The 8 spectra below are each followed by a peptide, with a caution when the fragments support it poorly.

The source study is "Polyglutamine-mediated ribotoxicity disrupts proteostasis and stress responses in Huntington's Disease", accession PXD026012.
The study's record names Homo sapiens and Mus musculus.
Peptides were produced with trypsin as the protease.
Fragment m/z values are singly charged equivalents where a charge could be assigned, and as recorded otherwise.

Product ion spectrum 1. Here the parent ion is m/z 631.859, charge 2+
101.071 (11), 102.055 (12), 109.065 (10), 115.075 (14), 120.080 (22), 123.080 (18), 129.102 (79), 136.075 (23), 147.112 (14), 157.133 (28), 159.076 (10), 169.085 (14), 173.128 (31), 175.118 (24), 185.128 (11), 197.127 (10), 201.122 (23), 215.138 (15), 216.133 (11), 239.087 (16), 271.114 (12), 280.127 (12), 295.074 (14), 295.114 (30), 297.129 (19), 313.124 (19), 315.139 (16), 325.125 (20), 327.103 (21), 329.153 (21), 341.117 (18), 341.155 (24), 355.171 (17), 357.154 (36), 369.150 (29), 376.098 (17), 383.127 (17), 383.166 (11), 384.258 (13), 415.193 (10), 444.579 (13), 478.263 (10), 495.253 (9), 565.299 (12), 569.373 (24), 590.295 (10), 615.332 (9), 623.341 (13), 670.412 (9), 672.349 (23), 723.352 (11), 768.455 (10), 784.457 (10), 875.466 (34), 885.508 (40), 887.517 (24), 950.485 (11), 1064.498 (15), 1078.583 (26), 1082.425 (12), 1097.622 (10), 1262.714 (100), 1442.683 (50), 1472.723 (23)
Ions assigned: 280.13: y2 +NF | 495.25: y4 +SK | 950.49: y9 | 1078.58: y10 +K | 185.13: b2 +LA | 384.26: b4 +KA | 768.46: b8 | 1097.62: b11 +SKN | 157.13: a2 | 623.34: parent-NH3^2+ | 120.08: imm. F
Best match: LAKADGIVSKNF
Confidence: 0.90
Runners-up: -
PTMs: none | Calculated mass: 1261.7030 Da | Intensity explained: 13% | Measured neutral mass: 1261.703 Da | Order not shown by the fragments: L1-A2, D5-V8, S9-K10

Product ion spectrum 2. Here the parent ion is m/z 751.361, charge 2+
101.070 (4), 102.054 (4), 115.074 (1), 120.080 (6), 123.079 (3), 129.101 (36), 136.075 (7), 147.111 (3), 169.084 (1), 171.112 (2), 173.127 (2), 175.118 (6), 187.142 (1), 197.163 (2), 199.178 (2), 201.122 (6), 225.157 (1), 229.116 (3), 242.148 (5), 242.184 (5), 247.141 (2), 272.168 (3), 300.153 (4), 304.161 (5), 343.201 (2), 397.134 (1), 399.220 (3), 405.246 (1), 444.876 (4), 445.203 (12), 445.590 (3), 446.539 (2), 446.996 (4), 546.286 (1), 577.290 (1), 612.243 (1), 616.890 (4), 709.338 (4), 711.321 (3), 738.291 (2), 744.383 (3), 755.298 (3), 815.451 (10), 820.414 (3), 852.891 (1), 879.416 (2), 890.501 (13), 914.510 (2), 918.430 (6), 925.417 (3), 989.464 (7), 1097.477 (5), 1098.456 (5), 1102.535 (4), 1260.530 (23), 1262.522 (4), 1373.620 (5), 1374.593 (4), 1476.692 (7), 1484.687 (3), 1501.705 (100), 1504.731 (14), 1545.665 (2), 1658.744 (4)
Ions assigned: 175.12: y1 +R | 304.16: y2 +E | 546.29: y4 +LE | 709.34: y5 +Y | 925.42: y7 +TD | 1097.48: y9 +GD | 1260.53: y10 +Y | 1373.62: y11 +L | 242.18: b2 +KL | 405.25: b3 +Y | 577.29: b5 +GD | 225.16: b2-NH3 | 1501.71: parent | 102.05: imm. E | 136.08: imm. Y
Best match: KLYGDTDYLEER
Confidence: 0.99
Runners-up: -
PTMs: none | Calculated mass: 1500.7096 Da | Intensity explained: 44% | Measured neutral mass: 1500.707 Da | Order not shown by the fragments: G4-D5, T6-D7, L9-E10

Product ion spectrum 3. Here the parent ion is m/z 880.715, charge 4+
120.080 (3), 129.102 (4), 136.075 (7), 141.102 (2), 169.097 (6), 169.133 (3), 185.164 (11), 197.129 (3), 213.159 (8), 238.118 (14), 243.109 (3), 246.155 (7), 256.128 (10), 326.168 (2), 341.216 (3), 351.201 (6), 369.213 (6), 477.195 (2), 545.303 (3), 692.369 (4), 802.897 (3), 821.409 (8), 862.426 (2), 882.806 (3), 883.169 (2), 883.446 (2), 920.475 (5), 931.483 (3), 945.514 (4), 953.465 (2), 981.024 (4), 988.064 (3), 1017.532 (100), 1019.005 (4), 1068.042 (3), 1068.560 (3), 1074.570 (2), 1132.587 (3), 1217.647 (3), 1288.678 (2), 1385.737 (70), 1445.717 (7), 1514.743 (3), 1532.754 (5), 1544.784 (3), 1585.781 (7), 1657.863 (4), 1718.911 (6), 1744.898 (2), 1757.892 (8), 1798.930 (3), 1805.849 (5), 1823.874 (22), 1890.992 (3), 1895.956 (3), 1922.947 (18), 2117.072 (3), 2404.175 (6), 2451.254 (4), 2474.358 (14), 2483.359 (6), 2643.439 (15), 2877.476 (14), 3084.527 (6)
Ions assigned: 246.16: y2 +AR | 545.30: y5 +AID | 692.37: y6 +F | 821.41: y7 +E | 920.48: y8 +V | 1017.53: y9 +P | 1217.65: y11 +SL | 1288.68: y12 +A | 1385.74: y13 +P | 213.16: b2 +VL | 1074.57: b10 | 1544.78: b16 | 1657.86: b17 +L | 1744.90: b18 +S | 1068.04: b22^2+ | 1757.89: y17-H2O | 1798.93: b19-NH3 | 2117.07: b22-H2O | 185.16: a2 | 141.10: PA-CO internal | 169.10: PA internal | 169.13: VP-CO internal | 197.13: VP internal | 238.12: PAS-H2O internal | 256.13: PAS internal | 326.17: PVE internal | 369.21: PASL internal | 477.20: PTYD internal | 120.08: imm. F | 136.08: imm. Y
Best match: VLPTYDASKVTASGPGLSAYGVPASLPVEFAIDAR
Confidence: 0.90
Runners-up: -
PTMs: none | Calculated mass: 3518.8297 Da | Intensity explained: 61% | Measured neutral mass: 3518.831 Da | Order not shown by the fragments: V1-L2, P3-V10, T11-G16, A19-V22, S25-L26, A31-D33, A34-R35

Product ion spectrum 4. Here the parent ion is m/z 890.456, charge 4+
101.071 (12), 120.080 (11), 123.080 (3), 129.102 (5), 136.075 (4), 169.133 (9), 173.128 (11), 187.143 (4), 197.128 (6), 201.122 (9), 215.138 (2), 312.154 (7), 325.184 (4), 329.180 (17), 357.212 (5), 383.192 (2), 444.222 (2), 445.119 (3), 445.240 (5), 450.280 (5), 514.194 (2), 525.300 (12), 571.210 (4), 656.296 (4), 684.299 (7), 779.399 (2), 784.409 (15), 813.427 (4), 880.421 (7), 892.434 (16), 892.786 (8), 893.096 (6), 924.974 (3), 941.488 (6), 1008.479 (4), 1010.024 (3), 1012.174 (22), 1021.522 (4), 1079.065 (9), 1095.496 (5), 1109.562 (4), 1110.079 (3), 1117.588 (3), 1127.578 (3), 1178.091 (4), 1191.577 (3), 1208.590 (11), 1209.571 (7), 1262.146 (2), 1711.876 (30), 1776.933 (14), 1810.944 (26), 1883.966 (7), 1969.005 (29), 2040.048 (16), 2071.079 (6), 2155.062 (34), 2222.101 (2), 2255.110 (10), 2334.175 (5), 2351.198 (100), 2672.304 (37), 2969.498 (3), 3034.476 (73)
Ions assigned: 450.28: y3 +FRK | 1711.88: y14 | 1810.94: y15 +V | 941.49: y16^2+ +A | 1969.01: y17 +S | 2040.05: y18 +A | 2155.06: y19 +D | 1127.58: y20^2+ +V | 2351.20: y21 +P | 784.41: y21^3+ | 3034.48: y28 | 1012.17: y28^3+ | 201.12: b2 +TV | 329.18: b3 +Q | 525.30: b5 +PV | 1095.50: b11 | 1208.59: b12 +L | 129.10: y1-H2O | 2334.18: y21-NH3 | 312.15: b3-NH3 | 173.13: a2 | 169.13: PV-CO internal | 187.14: TL-CO internal | 197.13: PV internal | 215.14: TL internal | 325.18: VQP internal | 383.19: PDGL internal | 514.19: PM[Oxidation]GPD internal | 571.21: PM[Oxidation]GPDG internal | 101.07: imm. Q | 120.08: imm. F | 136.08: imm. Y
Best match: TVQPVPM[Oxidation]GPDGLPVDASAVSNNYIQTLGRDFRK
Confidence: 0.90
Runners-up: -
PTMs: oxidation on M7 | Calculated mass: 3557.7937 Da | Intensity explained: 71% | Measured neutral mass: 3557.795 Da | Order not shown by the fragments: T1-V2, P4-V5, P6-G11, S20-D30, F31-K33

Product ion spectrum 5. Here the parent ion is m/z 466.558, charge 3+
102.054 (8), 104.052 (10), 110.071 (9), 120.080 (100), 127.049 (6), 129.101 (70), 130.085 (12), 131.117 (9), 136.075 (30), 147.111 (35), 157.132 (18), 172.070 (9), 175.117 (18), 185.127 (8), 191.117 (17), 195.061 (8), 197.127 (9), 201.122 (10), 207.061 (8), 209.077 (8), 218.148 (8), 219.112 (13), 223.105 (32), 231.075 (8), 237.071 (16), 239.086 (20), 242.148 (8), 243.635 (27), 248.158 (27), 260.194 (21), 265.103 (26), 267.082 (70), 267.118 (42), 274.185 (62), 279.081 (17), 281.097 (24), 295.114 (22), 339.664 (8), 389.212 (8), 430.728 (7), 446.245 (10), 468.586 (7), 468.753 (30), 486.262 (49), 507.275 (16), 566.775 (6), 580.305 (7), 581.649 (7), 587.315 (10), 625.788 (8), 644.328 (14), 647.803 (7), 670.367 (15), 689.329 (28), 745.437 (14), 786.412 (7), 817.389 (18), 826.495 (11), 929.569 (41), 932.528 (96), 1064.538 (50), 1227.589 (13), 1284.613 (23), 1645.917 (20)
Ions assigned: 175.12: y1 +R | 274.19: y2 +V | 389.21: y3 +D | 486.26: y4 +P | 243.64: y4^2+ | 587.32: y5 +T | 644.33: y6 +G | 625.79: y11^2+ | 219.11: b2 +FA | 191.12: a2 | 102.05: imm. E | 104.05: imm. M | 120.08: imm. F
Best match: FAMKEM[Oxidation]GTPDVR
Confidence: 0.80
Runners-up: FAM[Oxidation]KEMGTPDVR 0.20
Measured neutral mass: 1396.652 Da

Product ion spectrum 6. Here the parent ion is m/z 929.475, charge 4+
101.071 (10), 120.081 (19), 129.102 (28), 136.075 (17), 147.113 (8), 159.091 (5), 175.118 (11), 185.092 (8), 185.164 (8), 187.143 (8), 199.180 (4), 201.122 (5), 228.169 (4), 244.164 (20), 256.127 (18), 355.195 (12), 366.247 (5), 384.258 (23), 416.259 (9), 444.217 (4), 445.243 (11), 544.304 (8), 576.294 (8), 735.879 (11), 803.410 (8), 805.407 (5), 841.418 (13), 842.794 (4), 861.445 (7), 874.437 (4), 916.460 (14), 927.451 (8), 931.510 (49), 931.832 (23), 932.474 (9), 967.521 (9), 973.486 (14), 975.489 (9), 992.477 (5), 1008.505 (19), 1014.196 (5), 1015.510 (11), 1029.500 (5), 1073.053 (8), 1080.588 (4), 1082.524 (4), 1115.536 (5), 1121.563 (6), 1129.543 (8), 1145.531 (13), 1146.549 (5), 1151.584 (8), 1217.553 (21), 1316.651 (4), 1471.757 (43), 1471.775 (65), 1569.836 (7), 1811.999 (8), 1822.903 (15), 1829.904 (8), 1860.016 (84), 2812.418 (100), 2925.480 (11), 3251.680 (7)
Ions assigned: 147.11: y1 +K | 244.16: y2 +P | 544.30: y5 +TAQ | 973.49: y9 | 1217.55: y11 +DE | 1008.51: y18^2+ | 228.17: b2 +VK | 129.10: y1-H2O | 355.20: y3-NH3 | 1471.76: y27-H2O^2+ | 2812.42: b26-NH3 | 101.07: imm. Q | 120.08: imm. F
Best match: VKPDSEVLVIENGTAFPFQVEVVDESDNITAQPK
Confidence: 0.60
Runners-up: -
Measured neutral mass: 3713.871 Da

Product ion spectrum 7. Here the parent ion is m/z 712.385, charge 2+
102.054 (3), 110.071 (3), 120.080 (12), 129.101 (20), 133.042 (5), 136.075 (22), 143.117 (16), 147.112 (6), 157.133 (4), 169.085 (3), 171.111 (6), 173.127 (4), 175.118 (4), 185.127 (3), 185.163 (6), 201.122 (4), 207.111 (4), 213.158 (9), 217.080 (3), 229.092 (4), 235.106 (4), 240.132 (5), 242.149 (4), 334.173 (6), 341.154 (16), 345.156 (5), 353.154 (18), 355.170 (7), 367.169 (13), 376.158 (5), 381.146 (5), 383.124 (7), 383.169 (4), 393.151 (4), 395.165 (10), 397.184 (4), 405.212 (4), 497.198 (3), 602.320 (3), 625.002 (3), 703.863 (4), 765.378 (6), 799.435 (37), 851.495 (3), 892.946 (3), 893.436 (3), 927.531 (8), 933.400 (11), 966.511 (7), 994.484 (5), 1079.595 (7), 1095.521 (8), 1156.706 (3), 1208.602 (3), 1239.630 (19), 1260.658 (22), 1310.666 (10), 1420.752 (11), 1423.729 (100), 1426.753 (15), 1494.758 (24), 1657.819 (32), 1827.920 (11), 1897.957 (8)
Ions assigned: 147.11: y1 +K | 851.50: y7 | 966.51: y8 +D | 1079.60: y9 +L | 1239.63: y10 +C[Carbamidomethyl] | 1310.67: y11 +A | 185.13: b2 +IA | 345.16: b3 +C[Carbamidomethyl] | 129.10: y1-H2O | 157.13: a2 | 703.86: parent-NH3^2+ | 120.08: imm. F | 133.04: imm. C(cam)
Best match: IAC[Carbamidomethyl]LDFSLQKTK
Confidence: 0.90
Runners-up: -
PTMs: carbamidomethylation on C3 | Calculated mass: 1422.7541 Da | Intensity explained: 17% | Measured neutral mass: 1422.755 Da | Order not shown by the fragments: F6-T11

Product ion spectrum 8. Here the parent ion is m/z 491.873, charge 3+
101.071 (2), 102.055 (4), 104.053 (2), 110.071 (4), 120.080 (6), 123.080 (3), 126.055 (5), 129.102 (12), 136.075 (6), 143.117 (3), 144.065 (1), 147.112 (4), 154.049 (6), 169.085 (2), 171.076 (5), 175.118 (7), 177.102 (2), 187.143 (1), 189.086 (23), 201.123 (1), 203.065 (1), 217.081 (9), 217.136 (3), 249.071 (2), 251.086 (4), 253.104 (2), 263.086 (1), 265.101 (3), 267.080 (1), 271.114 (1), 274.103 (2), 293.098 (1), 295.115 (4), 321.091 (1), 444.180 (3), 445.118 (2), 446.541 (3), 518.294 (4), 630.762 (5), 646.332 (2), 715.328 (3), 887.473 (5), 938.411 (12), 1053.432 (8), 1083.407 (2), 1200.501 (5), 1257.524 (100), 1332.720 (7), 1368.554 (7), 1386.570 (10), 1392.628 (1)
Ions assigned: 175.12: y1 +R | 938.41: y8 | 1200.50: y10 +DF | 1257.52: y11 +G | 1386.57: y12 +E | 217.08: b2 +SE | 274.10: b3 +G | 1368.55: y12-H2O | 189.09: a2 | 102.06: imm. E | 104.05: imm. M | 120.08: imm. F
Best match: SEGDFTWNSMSGR
Confidence: 0.85
Runners-up: -
PTMs: none | Calculated mass: 1472.5990 Da | Intensity explained: 59% | Measured neutral mass: 1472.597 Da | Order not shown by the fragments: D4-F5, T6-G12